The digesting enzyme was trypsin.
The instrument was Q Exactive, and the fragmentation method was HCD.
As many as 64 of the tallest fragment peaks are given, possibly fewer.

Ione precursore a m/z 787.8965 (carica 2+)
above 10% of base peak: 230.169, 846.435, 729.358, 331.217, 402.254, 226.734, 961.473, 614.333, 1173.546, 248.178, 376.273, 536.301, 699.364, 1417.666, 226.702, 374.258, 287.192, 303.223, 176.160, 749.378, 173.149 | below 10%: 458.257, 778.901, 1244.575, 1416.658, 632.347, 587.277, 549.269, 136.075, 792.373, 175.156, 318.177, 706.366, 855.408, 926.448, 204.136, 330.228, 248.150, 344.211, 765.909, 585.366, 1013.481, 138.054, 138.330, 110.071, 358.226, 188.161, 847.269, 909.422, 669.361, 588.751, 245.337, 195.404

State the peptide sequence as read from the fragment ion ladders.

The neutral mass is 1573.778 Da for the 2+ precursor at m/z 787.8965.

y ions, from the C-terminus, starting at water plus a proton (19.018):
y1 376.273: +357.255 = K(+229.16)
y2 536.301: +160.028 = C(+57.02)
y3 699.364: +163.063 = Y
y4 846.435: +147.071 = F
y5 961.473: +115.038 = maybe D
y7 1173.546: +212.073 = a gap that may be D + P (this step gives no order)
y8 1244.575: +71.029 = A
Step from the last y ion to MH+: 330.21 = T with the terminal +229.16

b-ion series, N-terminus onward, starting at 1.007 (a proton):
b1 331.217: +330.210 = T with the terminal +229.16
b2 402.254: +71.037 = A
b4 614.333: +212.079 = a gap that may be D + P (this step gives no order)
b5 729.358: +115.025 = maybe D

Reading, N- to C-terminus: (tmt)-TA<212.079><115.025>FYC(cam)K(tmt) (unresolved stretches are given as masses).

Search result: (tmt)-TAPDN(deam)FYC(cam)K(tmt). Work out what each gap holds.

Gap 212.079 -> PD (212.080)
Gap 115.025 -> N(deam) (115.027)
Calculated mass 1573.785 Da; observed 1573.778 Da.

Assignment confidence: 99%
Fragment assignments: 136.075 is imm(Y), 230.169 is intact tag, 303.223 is a1, 331.217 is b1, 374.258 is a2, 376.273 is y1, 402.254 is b2, 536.301 is y2, 587.277 is y7++, 614.333 is b4, 699.364 is y3, 729.358 is b5, 778.901 is parent-H2O++, 846.435 is y4, 961.473 is y5, 1173.546 is y7, 1244.575 is y8